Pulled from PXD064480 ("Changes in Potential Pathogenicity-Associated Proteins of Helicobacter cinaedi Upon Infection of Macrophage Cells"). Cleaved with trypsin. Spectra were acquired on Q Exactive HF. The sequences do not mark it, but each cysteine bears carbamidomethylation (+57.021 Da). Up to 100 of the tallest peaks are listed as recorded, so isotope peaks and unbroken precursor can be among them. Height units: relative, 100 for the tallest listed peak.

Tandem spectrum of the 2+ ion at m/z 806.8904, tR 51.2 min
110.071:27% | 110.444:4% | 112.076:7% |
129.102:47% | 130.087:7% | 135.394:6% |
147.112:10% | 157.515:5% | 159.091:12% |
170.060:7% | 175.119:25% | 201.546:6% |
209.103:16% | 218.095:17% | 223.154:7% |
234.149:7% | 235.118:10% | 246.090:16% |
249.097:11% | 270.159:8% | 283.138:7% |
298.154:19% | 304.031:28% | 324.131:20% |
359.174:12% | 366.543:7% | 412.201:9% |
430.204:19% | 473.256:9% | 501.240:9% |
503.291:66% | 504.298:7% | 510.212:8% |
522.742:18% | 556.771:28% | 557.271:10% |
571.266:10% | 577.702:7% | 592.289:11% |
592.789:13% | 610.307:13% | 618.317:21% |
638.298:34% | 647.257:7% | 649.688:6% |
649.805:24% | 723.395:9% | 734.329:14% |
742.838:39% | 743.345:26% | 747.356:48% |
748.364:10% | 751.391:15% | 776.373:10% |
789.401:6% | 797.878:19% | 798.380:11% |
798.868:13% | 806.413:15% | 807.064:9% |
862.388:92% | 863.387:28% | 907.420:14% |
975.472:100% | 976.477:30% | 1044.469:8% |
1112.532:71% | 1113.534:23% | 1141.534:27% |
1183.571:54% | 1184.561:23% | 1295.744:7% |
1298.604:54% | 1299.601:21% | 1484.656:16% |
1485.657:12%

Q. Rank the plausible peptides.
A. {"KWDAHIDEDNTIR": "99%"}

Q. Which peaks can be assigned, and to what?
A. imm. H (110.07), imm. W (159.09), y1 (175.12), int. AH (209.10), b2-NH3 (298.15), int. DAH (324.13), b3-H2O (412.20), b3 (430.20), b4 (501.24), y4 (503.29), y4 13C (504.30), int. WDAH (510.21), y9++ (556.77), y9++ 13C (557.27), y10++ (592.29), y10++ 13C (592.79), a5 (610.31), y5 (618.32), b5 (638.30), y11++ (649.81), a6 (723.40), y12-NH3++ (734.33), y12++ (742.84), y12++ 13C (743.35), y6 (747.36), y6 13C (748.36), b6 (751.39), precursor-H2O++ (797.88), precursor-H2O++ 13C (798.38), y7 (862.39), y7 13C (863.39), y8 (975.47), y8 13C (976.48), y9 (1112.53), y9 13C (1113.53), y10 (1183.57), y11 (1298.60), y11 13C (1299.60), y12 (1484.66), y12 13C (1485.66)

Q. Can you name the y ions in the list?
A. y1, y4, y5, y6, y7, y8, y9, y10, y11 and y12.

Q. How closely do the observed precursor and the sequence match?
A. The m/z should be 806.8893 in theory, so the error is +1.3 ppm.

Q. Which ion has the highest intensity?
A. m/z 975.472: y8, the last 8 residues (IDEDNTIR), charge 1+.

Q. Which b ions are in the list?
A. b3, b4, b5 and b6.